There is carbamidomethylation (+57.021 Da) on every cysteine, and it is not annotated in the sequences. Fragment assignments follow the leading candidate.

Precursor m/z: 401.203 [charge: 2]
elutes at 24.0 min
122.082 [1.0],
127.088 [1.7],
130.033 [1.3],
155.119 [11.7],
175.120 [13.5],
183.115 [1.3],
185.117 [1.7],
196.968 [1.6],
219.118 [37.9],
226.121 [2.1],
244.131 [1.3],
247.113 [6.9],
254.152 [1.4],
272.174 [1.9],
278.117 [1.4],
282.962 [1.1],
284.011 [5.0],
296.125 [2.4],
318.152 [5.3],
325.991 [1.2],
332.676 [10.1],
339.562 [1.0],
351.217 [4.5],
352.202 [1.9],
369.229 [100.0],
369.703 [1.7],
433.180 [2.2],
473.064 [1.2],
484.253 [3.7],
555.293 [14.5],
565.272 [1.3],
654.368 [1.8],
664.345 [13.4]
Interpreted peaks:
m/z 175.120: y1
m/z 183.115: b2-CH4SO
m/z 219.118: a2
m/z 247.113: b2
m/z 254.152: b3-CH4SO
m/z 272.174: y2
m/z 318.152: b3
m/z 351.217: y3-H2O
m/z 352.202: y3-NH3
m/z 369.229: y3
m/z 433.180: b4
m/z 484.253: y4
m/z 555.293: y5
m/z 654.368: y6
Candidates:
#1 M[Oxidation]VADPPR (prob. 0.99)
Modified residues: oxidation on M1
Molecular formula: C33H56N10O11S
Calculated monoisotopic mass: 800.3851 Da
Explained intensity: 76%
Cleavages seen: 6 of 6
Source protein: Neutral amino acid transporter B(0) (SLC1A5, Q15758)
Organism: Homo sapiens
Neutral mass: 800.391 Da
Residues the ladder does not order: none

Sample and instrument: Derived from Homo sapiens. Protein cleavage by trypsin. Fragmented by HCD.